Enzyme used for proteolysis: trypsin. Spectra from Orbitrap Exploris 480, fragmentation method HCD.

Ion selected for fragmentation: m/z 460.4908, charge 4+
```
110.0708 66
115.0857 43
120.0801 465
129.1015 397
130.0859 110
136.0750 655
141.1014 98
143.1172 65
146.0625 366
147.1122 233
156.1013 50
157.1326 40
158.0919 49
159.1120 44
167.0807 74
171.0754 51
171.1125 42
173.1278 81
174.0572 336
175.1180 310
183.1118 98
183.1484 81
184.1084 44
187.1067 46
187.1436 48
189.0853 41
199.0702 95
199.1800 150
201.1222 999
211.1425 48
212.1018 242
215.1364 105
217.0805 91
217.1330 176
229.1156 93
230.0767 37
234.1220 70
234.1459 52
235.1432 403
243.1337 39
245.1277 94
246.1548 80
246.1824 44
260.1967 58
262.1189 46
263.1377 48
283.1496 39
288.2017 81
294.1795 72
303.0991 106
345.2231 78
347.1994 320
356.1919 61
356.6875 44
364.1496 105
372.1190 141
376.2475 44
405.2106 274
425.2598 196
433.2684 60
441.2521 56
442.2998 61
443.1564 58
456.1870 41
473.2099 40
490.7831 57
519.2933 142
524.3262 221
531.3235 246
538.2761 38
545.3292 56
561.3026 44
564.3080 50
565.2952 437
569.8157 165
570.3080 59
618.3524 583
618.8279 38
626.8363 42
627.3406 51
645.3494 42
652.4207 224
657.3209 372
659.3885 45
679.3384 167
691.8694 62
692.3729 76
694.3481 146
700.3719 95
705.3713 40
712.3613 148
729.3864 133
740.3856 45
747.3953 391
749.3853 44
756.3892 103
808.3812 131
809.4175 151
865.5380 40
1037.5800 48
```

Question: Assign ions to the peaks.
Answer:
175.1180	y1
288.2017	y2
425.2598	y3
524.3262	y4
652.4207	y5
376.2475	y6^2
865.5380	y7
433.2684	y7^2
490.7831	y8^2
1037.5800	y9
519.2933	y9^2
569.8157	y10^2
626.8363	y11^2
700.3719	y12^2
229.1156	b2
158.0919	y1-NH3
561.3026	y10-NH3^2
201.1222	a2
473.2099	int(PNFN)
110.0708	Imm-H
120.0801	Imm-F
627.3406	y11^2 M+1

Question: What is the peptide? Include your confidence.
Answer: DLPNFNTGDNVKVHLR - 0.99

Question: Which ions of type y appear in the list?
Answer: y1, y2, y3, y4, y5, y6, y7, y8, y9, y10, y11 and y12.